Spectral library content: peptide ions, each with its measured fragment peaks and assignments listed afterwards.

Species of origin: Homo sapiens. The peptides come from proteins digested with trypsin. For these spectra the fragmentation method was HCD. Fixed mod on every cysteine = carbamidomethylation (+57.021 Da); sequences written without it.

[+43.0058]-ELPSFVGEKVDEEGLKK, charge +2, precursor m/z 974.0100
138.055 7
145.061 11 a1
167.081 13 int(PS-H2O)
173.056 100 b1
185.092 25 int(PS)
275.208 26 y2
286.139 26 b2
314.149 45 int(PSF-H2O)
332.161 34 int(PSF)
375.995 6
403.235 34
431.232 11 int(PSFV)
445.313 12 y4
452.218 9 b4-H2O
453.211 7
574.358 13 y5
617.297 7 b5
703.403 12 y6
769.334 6
782.914 6 y14^2
787.348 9
818.426 14 y7
822.432 8 y15-H2O^2
831.440 70 y15^2
887.978 8 y16^2
917.488 9 y8
957.450 11
959.491 7
965.994 12
1045.600 14 y9
1073.468 6
1086.526 7
1231.652 75 y11
1231.913 9
1330.726 12 y12
1331.713 9
1387.697 7
1477.810 7 y13
1564.824 10 y14
1661.879 27 y15
Est. probability: 0.99